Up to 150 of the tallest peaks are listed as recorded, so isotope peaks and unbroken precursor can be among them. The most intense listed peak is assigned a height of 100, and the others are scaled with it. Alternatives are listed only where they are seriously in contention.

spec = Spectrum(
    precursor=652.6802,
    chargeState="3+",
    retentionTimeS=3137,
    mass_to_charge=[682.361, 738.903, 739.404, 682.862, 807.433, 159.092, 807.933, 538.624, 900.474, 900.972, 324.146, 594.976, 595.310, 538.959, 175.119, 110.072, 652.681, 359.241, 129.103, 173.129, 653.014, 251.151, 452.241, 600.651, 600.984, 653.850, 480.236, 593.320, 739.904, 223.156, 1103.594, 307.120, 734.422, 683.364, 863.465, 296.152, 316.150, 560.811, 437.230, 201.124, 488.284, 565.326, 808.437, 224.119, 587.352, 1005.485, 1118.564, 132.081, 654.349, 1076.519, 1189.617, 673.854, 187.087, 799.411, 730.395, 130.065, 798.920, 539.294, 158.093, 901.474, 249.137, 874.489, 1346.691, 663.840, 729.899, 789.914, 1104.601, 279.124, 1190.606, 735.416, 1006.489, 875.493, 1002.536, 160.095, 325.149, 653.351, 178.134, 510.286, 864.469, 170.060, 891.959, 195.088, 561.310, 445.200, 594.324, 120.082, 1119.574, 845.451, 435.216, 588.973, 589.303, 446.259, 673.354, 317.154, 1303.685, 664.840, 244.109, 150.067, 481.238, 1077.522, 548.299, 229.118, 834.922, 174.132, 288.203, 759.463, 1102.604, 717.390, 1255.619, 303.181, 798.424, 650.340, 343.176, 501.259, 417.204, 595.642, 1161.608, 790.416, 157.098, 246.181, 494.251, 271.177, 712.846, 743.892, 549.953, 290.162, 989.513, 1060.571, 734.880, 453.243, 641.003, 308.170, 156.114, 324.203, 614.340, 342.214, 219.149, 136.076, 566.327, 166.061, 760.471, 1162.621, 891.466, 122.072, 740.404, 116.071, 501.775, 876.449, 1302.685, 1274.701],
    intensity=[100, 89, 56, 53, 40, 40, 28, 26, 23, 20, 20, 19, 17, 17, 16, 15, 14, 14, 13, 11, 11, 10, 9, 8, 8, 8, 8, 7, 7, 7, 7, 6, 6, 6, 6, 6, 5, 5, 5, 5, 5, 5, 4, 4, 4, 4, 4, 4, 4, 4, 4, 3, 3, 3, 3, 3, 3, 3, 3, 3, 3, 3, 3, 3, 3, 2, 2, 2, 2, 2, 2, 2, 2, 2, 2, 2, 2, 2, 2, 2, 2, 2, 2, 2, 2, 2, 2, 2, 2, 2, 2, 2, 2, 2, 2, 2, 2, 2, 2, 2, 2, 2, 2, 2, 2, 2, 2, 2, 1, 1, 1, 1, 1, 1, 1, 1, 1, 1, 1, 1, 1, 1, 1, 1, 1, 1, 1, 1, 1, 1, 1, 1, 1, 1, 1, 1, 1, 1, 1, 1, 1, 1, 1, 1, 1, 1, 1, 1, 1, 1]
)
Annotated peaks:
175.12: y1
288.20: y2
359.24: y3
488.28: y4
587.35: y5
734.42: y6
863.47: y7
510.29: y8 2+
560.81: y9 2+
682.36: y11 2+
738.90: y12 2+
807.43: y13 2+
538.62: y13 3+
900.47: y14 2+
600.65: y14 3+
157.10: b2
343.18: b3
480.24: b4
593.32: b5
650.34: b6
734.88: b12 2+
834.92: b14 2+
891.47: b15 2+
158.09: y1-NH3
271.18: y2-NH3
342.21: y3-NH3
717.39: y6-NH3
845.45: y7-H2O
1002.54: y8-NH3
501.78: y8-NH3 2+
1102.60: y9-H2O
1103.59: y9-NH3
1346.69: y11-NH3
673.35: y11-H2O 2+
673.85: y11-NH3 2+
729.90: y12-H2O 2+
730.40: y12-NH3 2+
798.42: y13-H2O 2+
798.92: y13-NH3 2+
891.96: y14-NH3 2+
129.10: a2
452.24: a4
565.33: a5
652.68: precursor 3+
201.12: internal VE-CO
223.16: internal HL-CO
229.12: internal VE
244.11: internal GW
251.15: internal HL
296.15: internal WH-CO
308.17: internal HLG
324.15: internal WH
437.23: internal WHL
494.25: internal WHLG
501.26: internal GWTR
110.07: imm(H)
120.08: imm(F)
159.09: imm(W)
160.10: imm(W) isotope
325.15: internal WH isotope
453.24: a4 isotope
481.24: b4 isotope
538.96: y13 3+ isotope
539.29: y13 3+ 2nd isotope
561.31: y9 2+ isotope
566.33: a5 isotope
594.32: b5 isotope
600.98: y14 3+ isotope
653.01: precursor 3+ isotope
653.35: precursor 3+ 2nd isotope
682.86: y11 2+ isotope
683.36: y11 2+ 2nd isotope
739.40: y12 2+ isotope
739.90: y12 2+ 2nd isotope
740.40: y12 2+ 3rd isotope
807.93: y13 2+ isotope
808.44: y13 2+ 2nd isotope
864.47: y7 isotope
900.97: y14 2+ isotope
901.47: y14 2+ 2nd isotope
1104.60: y9-NH3 isotope
Interpretation: GVWHLGWTREFVEALR
How sure: 99%
PTMs: none
Molecular formula: C92H134N26O22
Precursor error: +1.1 ppm
Matched intensity: 81%
Protein: Interferon-induced helicase C domain-containing protein 1 (IFIH1, Q9BYX4)
Location: 69-84
Order not shown by the fragments: G1-V2

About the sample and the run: Source species: Homo sapiens. Peptides were generated by digestion with trypsin. Fragmentation by HCD.